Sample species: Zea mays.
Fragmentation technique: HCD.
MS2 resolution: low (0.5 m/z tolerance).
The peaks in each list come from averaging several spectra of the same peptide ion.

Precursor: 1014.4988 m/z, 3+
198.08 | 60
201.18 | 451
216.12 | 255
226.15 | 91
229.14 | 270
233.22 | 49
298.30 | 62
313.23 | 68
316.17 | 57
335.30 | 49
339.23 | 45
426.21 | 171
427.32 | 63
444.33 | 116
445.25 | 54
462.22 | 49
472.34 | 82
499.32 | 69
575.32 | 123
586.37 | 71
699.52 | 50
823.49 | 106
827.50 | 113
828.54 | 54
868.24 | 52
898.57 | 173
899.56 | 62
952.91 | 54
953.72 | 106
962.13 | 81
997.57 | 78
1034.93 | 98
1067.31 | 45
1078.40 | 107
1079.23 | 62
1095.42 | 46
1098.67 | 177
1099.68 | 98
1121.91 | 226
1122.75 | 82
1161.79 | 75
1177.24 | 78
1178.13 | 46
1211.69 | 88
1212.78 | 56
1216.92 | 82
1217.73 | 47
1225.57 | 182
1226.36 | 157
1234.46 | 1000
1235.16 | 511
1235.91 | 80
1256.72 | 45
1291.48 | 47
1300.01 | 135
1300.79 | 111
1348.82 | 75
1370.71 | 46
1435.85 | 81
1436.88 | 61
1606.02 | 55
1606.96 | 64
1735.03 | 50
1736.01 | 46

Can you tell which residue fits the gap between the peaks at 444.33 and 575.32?
Taking the difference yields 130.99, in agreement with methionine (M), residue mass 131.04.

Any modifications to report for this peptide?
No modifications to list.

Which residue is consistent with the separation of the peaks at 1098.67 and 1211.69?
Observed 113.02, residue mass 113.08, matched to leucine or isoleucine (L/I).

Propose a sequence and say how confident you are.
DISQMPQSSYGIEGLSHITVAGALNHGMK [high, 99%]

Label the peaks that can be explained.
1234.46 y24++ | 201.18 a2 | 229.14 b2 | 1121.91 y22++ | 1098.67 y11 | 898.57 y9 | 426.21 b4-H2O | 1300.01 y25++ | 575.32 b5 | 444.33 b4 | 827.50 y8 | 1078.40 y21++ | 823.49 y24+++ | 1099.68 y11 13C | 1034.93 y20++ | 1211.69 y12 | 472.34 y4 | 1435.85 y14 | 997.57 y10 | 1348.82 y13 | 586.37 y5 | 499.32 y10++ | 1606.96 b15 | 899.56 y9 13C | 298.30 b3-H2O | 1436.88 y14 13C | 316.17 b3 | 1212.78 y12 13C | 1606.02 y16 | 828.54 y8 13C | 868.24 y17++ | 1735.03 y17 | 699.52 y6 | 335.30 y3 | 1736.01 y17 13C

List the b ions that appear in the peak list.
b2, b3, b4, b5 and b15.

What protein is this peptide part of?
Auxin-binding protein 1 (ABP1, P13689), residues 49 to 77.

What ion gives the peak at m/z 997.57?
The peak at m/z 997.57 is assigned to y10, which represents the last 10 residues (VAGALNHGMK), charge 1+.